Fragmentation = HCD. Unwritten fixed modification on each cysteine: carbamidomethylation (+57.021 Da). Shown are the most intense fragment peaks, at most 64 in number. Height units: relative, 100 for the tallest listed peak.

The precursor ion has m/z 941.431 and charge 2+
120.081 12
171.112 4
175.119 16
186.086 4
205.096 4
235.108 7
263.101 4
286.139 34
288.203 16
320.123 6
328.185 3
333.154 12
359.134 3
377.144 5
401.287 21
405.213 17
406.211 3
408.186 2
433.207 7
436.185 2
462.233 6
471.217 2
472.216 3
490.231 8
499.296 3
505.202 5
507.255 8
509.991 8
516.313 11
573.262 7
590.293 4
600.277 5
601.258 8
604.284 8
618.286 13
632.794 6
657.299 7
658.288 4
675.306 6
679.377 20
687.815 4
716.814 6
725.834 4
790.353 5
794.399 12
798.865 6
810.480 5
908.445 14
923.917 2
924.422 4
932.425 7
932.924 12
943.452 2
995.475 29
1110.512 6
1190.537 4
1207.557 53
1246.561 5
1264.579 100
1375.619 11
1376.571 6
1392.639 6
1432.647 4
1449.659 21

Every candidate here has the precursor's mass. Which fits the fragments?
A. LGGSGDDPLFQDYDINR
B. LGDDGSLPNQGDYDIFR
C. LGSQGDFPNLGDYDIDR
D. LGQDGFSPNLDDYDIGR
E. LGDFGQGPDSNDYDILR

E, which is LGDFGQGPDSNDYDILR. b and y ion matches: 2 for A, 4 for B, 2 for C, 6 for D and 22 for E.

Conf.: 99%
Peak assignments: 120.081 is imm(F), 171.112 is b2+, 175.119 is y1+, 186.086 is GQ internal, 205.096 is FG internal, 235.108 is DF-CO internal, 263.101 is DF internal, 286.139 is b3+, 288.203 is y2+, 320.123 is GDF internal, 333.154 is FGQ internal, 377.144 is GDFG internal, 401.287 is y3+, 405.213 is a4+, 433.207 is b4+, 462.233 is a5+, 472.216 is b5-H2O+, 490.231 is b5+, 516.313 is y4+, 590.293 is a6+, 600.277 is b6-H2O+, 601.258 is b6-NH3+, 604.284 is y10++, 618.286 is b6+, 632.794 is y11++, 657.299 is b7-H2O+, 658.288 is b7-NH3+, 675.306 is b7+, 679.377 is y5+, 687.815 is y12-H2O++, 716.814 is y13-NH3++, 790.353 is y14-NH3++, 794.399 is y6+, 798.865 is y14++, 908.445 is y7+, 932.425 is precursor-H2O++, 932.924 is precursor-NH3++, 995.475 is y8+, 1110.512 is y9+, 1190.537 is y10-NH3+, 1207.557 is y10+, 1246.561 is y11-H2O+, 1264.579 is y11+, 1375.619 is y12-NH3+, 1392.639 is y12+, 1449.659 is y13+